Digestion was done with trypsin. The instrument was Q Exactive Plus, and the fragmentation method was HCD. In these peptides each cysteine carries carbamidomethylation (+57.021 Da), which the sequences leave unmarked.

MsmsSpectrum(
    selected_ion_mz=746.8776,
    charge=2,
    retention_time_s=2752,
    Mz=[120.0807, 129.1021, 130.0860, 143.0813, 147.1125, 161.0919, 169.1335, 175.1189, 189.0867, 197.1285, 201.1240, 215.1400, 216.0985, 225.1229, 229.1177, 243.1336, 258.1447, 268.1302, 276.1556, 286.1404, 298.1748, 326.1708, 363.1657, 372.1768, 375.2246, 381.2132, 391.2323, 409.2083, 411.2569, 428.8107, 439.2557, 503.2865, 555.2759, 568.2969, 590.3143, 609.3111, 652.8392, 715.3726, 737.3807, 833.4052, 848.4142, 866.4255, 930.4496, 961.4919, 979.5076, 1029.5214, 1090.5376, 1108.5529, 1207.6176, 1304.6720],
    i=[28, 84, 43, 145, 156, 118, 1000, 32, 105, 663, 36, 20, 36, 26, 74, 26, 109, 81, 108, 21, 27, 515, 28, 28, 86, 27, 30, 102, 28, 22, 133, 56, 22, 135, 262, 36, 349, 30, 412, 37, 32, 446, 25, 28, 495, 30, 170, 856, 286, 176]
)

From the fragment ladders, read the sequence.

The precursor appears at m/z 746.8776 with charge 2+; its neutral mass is 1491.741 Da.

Take water plus a proton (19.018) as the start and read the y series from the C-terminus:
y1 147.1125: +128.0947 = K
y2 276.1556: +129.0431 = E
y3 375.2246: +99.0690 = V
y4 503.2865: +128.0619 = Q
y5 590.3143: +87.0278 = S
y6 737.3807: +147.0664 = F
y7 866.4255: +129.0448 = E
y8 979.5076: +113.0821 = L/I
y9 1108.5529: +129.0453 = E
y10 1207.6176: +99.0647 = V
y11 1304.6720: +97.0544 = P
The gap from the last y ion to the whole peptide (MH+) is 188.08, which corresponds to perhaps G + M, or S + T (order unknown)

Reading the b ions from the N-terminus, with a proton (1.007) as the start:
b2 189.0867: +188.0794 = perhaps G + M, or S + T (order unknown)
b3 286.1404: +97.0537 = P

Result: [gap 188.0794]PVELEFSQVEK, incomplete where a mass is shown. Read L as L or I.

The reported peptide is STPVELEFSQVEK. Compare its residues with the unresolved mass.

188.0794 Da is ST, whose residues add up to 188.080.
Its calculated mass is 1491.746 Da, and the precursor gives 1491.741.

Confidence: 0.99
Ion assignments: 147.1125 [y1 +K]; 276.1556 [y2 +E]; 375.2246 [y3 +V]; 503.2865 [y4 +Q]; 590.3143 [y5 +S]; 737.3807 [y6 +F]; 866.4255 [y7 +E]; 979.5076 [y8 +L]; 1108.5529 [y9 +E]; 1207.6176 [y10 +V]; 1304.6720 [y11 +P]; 652.8392 [y11^2]; 189.0867 [b2 +ST]; 286.1404 [b3 +P]; 129.1021 [y1-18]; 130.0860 [y1-17]; 848.4142 [y7-18]; 961.4919 [y8-18]; 1090.5376 [y9-18]; 268.1302 [b3-18]; 161.0919 [a2]; 258.1447 [a3]; 169.1335 [int PV-28]; 197.1285 [int PV]; 201.1240 [int VE-28]; 215.1400 [int EL-28]; 216.0985 [int SQ]; 225.1229 [int EL-18]; 229.1177 [int VE]; 243.1336 [int EL]; 298.1748 [int TPV]; 326.1708 [int PVE]; 363.1657 [int FSQ]; 372.1768 [int ELE]; 439.2557 [int PVEL]; 568.2969 [int PVELE]; 120.0807 [F immonium]